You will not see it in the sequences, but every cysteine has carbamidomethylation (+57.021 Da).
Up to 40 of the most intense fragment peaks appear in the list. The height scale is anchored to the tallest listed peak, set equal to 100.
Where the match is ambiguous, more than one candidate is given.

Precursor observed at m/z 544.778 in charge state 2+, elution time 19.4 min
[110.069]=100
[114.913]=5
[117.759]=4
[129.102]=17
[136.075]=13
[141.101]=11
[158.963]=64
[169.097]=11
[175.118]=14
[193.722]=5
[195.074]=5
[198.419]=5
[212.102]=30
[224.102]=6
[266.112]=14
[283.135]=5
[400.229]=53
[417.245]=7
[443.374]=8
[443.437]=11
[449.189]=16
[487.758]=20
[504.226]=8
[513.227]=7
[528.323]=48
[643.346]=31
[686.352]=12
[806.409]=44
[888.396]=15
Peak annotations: y1 +R 175.12, y4 +PAG 400.23, y5 +K 528.32, y6 +D 643.35, y7 +Y 806.41, y9(2+) +PA 487.76, b2 +NP 212.10, b3 +A 283.14, b2-17 195.07, b3-17 266.11, int(PA-28) 141.10, int(PA) 169.10, Imm-Y 136.08
Best candidate: NPAYDKPAGR
Confidence: 0.99
Other possibilities: none close
Chemical formula: C47H73N15O15; Monoisotopic mass: 1087.5411 Da; Matched intensity: 51%; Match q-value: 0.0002; Observed mass: 1087.541 Da; Residues whose order the peaks leave open: P7-G9

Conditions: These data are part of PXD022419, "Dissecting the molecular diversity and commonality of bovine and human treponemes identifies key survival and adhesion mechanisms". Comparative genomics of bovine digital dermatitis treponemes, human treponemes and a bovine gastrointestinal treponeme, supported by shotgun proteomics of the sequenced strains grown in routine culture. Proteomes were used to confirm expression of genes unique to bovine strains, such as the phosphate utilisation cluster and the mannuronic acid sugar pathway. Sample details: material: cell pellet. enzyme=trypsin. MS instrument: Q Exactive.